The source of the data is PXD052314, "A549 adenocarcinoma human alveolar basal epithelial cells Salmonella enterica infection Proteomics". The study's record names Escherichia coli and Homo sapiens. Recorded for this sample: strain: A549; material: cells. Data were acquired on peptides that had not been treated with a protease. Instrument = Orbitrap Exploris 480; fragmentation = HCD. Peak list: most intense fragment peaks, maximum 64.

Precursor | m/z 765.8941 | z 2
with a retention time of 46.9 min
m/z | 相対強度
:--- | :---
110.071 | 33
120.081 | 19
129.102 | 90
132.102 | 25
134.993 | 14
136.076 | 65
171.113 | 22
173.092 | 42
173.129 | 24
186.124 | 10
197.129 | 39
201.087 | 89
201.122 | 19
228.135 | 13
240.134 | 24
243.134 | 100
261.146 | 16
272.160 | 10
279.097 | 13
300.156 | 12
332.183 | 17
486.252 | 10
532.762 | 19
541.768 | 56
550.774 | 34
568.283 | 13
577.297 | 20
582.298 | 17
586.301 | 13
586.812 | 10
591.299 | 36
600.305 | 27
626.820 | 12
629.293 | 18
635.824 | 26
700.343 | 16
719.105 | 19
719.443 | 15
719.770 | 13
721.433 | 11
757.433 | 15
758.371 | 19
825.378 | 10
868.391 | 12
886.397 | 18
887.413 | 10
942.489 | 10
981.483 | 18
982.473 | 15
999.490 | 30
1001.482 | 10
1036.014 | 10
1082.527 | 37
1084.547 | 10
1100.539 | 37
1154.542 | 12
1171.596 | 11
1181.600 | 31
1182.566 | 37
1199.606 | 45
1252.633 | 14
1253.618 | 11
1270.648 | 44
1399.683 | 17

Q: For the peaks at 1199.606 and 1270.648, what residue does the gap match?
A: Here the gap is 71.042, a match for alanine (A) with its residue mass of 71.037.

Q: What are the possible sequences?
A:
1. EKAYHEQLTVAEI, probability 99%

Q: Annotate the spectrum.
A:
y1 132.102
y2 261.146
y3 332.183
b7 886.397
b8 999.490
b9 1100.539
b9 2+ 550.774
b10 1199.606
b10 2+ 600.305
b11 1270.648
b11 2+ 635.824
b12 1399.683
b12 2+ 700.343
y2-H2O 243.134
b2-H2O 240.134
b7-H2O 868.391
b8-H2O 981.483
b8-NH3 982.473
b9-H2O 1082.527
b9-H2O 2+ 541.768
b10-H2O 1181.600
b10-NH3 1182.566
b10-H2O 2+ 591.299
b11-H2O 1252.633
b11-NH3 1253.618
b11-H2O 2+ 626.820
int(VA) 171.113
int(AE-CO) 173.092
int(TV-CO) 173.129
int(AE) 201.087
int(TV) 201.122
int(TVA) 272.160
int(VAE) 300.156
imm H 110.071
imm Y 136.076

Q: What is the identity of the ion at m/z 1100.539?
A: The identity of the m/z 1100.539 peak is b9: the first 9 residues (EKAYHEQLT), charge 1+.

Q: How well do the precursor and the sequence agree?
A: That is an error of +0.7 ppm, since the calculated m/z is 765.8936.